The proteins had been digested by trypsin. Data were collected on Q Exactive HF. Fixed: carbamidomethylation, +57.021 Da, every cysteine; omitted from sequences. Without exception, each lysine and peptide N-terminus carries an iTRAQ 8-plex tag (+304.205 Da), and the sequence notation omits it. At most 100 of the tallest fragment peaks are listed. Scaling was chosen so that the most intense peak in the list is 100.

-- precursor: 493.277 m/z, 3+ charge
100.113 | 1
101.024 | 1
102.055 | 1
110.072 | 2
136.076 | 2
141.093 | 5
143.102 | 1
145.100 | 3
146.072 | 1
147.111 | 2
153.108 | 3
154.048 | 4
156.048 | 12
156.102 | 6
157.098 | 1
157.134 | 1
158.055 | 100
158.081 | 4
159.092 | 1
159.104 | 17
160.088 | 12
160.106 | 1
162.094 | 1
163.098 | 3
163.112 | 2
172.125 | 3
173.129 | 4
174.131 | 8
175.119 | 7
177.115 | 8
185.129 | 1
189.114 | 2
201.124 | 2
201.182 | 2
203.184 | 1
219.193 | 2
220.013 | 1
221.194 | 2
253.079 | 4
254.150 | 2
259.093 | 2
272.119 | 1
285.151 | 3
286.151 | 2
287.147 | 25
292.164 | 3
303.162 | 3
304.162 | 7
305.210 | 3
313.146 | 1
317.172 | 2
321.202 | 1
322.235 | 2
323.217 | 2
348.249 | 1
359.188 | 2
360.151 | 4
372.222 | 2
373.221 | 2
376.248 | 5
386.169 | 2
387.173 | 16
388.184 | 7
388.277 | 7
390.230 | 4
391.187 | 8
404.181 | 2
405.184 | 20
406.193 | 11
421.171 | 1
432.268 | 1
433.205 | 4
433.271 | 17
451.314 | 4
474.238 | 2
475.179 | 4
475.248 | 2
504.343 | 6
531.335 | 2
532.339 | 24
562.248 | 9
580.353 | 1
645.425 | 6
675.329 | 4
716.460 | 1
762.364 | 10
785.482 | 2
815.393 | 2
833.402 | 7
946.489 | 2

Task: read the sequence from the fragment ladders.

The precursor, m/z 493.277 with charge state 3+, has neutral mass 1476.809 Da.

The y ladder begins at 19.018 (water plus a proton) and is read from the C-terminus:
y1 175.119: +156.101 = R
y2 304.162: +129.043 = E
y3 433.205: +129.043 = E
y4 562.248: +129.043 = E
y5 675.329: +113.081 = L/I
y6 762.364: +87.035 = S
y7 833.402: +71.038 = A
y8 946.489: +113.087 = L/I
From the final y ion to the full peptide (MH+): 531.33 = a mass that would fit A + R, or L/I + N, or Q + V, after taking off the terminal +304.21

The b-ion series, read from the N-terminus, with a start of 1.007 (one proton):
b1 376.248: +375.241 = A with the terminal +304.21
b2 433.271: +57.023 = G
b3 532.339: +99.068 = V
b4 645.425: +113.086 = L/I
b5 716.460: +71.035 = A

This spectrum was matched to AGVLASLEEER, which has a computed mass of 1476.809 Da. Caveat: nothing in these steps tells L from I.

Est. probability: 99%
Annotated peaks: y1 at 175.119, y2 at 304.162, y3 at 433.205, y4 at 562.248, y5 at 675.329, y6 at 762.364, y7 at 833.402, y8 at 946.489, b1 at 376.248, b2 at 433.271, b3 at 532.339, b4 at 645.425, b5 at 716.460, y2-H2O at 286.151, y7-H2O at 815.393, b6-H2O at 785.482, a3 at 504.343, imm. E at 102.055